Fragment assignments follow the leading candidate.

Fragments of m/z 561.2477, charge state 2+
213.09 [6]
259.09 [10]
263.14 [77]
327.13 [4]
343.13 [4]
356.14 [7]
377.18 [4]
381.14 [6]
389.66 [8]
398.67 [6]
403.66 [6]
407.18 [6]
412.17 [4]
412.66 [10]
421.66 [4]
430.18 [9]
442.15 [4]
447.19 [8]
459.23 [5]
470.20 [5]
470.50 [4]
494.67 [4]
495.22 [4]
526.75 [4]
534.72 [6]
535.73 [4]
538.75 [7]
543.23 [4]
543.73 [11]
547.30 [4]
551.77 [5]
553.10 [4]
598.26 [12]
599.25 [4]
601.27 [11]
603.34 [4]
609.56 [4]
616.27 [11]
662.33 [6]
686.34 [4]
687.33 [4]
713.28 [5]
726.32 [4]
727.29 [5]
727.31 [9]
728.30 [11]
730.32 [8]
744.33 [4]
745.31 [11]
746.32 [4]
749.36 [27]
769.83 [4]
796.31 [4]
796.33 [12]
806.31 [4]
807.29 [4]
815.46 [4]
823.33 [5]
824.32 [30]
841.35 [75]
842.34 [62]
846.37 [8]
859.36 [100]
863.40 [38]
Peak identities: 263.14 is y2 +PF, 377.18 is y3 +N, 662.33 is y5 +RE, 749.36 is y6 +S, 863.40 is y7 +N, 259.09 is b2 +EE, 616.27 is b5 +NSR, 745.31 is b6 +E, 859.36 is b7 +N, 430.18 is b7^2, 846.37 is y7-NH3, 442.15 is b4-H2O, 598.26 is b5-H2O, 599.25 is b5-NH3, 727.31 is b6-H2O, 841.35 is b7-H2O, 842.34 is b7-NH3, 421.66 is b7-NH3^2, 470.20 is b8-NH3^2
Best candidate: EENSRENPF
Chance of being right: 0.99
Other possibilities: none in contention
Elemental formula: C46H68N14O19
Error: +2.1 ppm
Protein: Secretogranin-2 (Scg2, Q03517)
Protein positions: 173-181
Taxon: Mus musculus
Neutral mass: 1120.481 Da

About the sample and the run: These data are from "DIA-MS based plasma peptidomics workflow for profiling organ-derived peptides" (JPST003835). organism=Mus musculus. The sample: material: pancreas; extract: endogenous peptide extract. Sample preparation did not include digestion with a protease. The spectra were recorded on timsTOF HT.